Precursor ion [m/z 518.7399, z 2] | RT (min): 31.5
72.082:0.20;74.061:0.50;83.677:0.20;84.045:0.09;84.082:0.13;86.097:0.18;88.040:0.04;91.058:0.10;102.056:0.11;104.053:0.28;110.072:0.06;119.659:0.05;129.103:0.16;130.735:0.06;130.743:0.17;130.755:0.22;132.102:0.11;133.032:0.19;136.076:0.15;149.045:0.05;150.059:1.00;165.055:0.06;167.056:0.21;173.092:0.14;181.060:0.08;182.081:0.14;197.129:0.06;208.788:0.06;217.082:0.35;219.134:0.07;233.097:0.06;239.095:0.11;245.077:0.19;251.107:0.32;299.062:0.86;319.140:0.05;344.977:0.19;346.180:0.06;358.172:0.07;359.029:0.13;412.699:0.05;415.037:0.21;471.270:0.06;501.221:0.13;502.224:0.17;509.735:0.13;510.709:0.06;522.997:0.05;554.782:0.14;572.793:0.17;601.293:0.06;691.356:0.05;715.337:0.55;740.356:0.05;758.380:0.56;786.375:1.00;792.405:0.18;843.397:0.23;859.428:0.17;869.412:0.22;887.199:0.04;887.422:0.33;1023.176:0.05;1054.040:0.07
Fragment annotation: 150.059: y1 +M | 251.107: y2 +T | 691.356: y6 | 346.180: y6++ | 792.405: y7 +T | 245.077: b2 +DE | 502.224: b4 +TR | 601.293: b5 +V | 715.337: b6 +N | 358.172: b6++ | 786.375: b7 +A | 887.422: b8 +T | 233.097: y2-H2O | 869.412: b8-H2O | 88.040: a1 | 217.082: a2 | 758.380: a7 | 859.428: a8 | 509.735: p-H2O++ | 173.092: int AT | 471.270: int TRVN | 72.082: imm. V | 74.061: imm. T | 84.045: imm. E-H2O | 102.056: imm. E | 104.053: imm. M
Proposed sequence: DETRVNATM, probability 0.99
Elemental formula: C40H69N13O17S
Calculated monoisotopic mass: 1035.4655 Da
Mass error: -0.3 ppm
Explained intensity: 57%
Backbone bonds with an ion: 7 of 8
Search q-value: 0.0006
From protein: Ubiquitin conjugation factor E4 B (UBE4B, O95155)
Position in protein: 723-731
Neutral mass: 1035.465 Da
Stretches of unproven order: D1-E2

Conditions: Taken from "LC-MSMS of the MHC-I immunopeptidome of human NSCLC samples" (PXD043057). In terms of species, the sample is from Homo sapiens. Sample details: material: lung tumor tissue; clinical group: non-small cell lung carcinoma; extract: MHC class I immunoprecipitation (W6/32), eluted peptides. There was no protease digestion in this experiment. These spectra were measured on orbitrap.